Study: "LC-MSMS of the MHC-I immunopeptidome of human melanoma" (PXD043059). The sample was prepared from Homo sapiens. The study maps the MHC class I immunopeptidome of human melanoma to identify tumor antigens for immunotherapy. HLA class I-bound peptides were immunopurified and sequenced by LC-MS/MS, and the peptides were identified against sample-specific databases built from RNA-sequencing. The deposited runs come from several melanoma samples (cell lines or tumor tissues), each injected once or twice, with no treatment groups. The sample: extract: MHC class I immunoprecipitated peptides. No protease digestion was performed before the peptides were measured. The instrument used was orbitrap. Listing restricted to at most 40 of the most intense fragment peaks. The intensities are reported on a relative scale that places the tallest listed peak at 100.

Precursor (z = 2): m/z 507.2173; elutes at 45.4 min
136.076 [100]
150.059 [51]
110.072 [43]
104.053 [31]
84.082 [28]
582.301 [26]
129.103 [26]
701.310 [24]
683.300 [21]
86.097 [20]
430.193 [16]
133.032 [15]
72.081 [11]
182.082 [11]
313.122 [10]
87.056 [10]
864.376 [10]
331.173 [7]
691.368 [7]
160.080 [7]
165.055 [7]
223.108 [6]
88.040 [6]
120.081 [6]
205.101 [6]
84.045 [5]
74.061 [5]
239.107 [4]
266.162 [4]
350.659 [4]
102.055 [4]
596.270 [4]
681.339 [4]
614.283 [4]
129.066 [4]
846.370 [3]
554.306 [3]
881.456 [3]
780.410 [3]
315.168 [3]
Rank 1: KADDPSSYM, 0.99
Modifications: none
Elemental formula: C42H64N10O17S
Mass error: +2.8 ppm
Matched intensity: 55%
From protein: Clathrin heavy chain 1 (CLTC, Q00610)
Location: 1130-1138
Taxon: Homo sapiens
Neutral mass: 1012.420 Da
Explained peaks: 150.059 y_1; 313.122 y_2; 315.168 b_3; 430.193 b_4; 614.283 b_6; 701.310 b_7; 864.376 b_8; 596.270 b_6-H2O; 683.300 b_7-H2O; 846.370 b_8-H2O; 84.082 Imm-K-NH3; 88.040 Imm-D; 104.053 Imm-M; 136.076 Imm-Y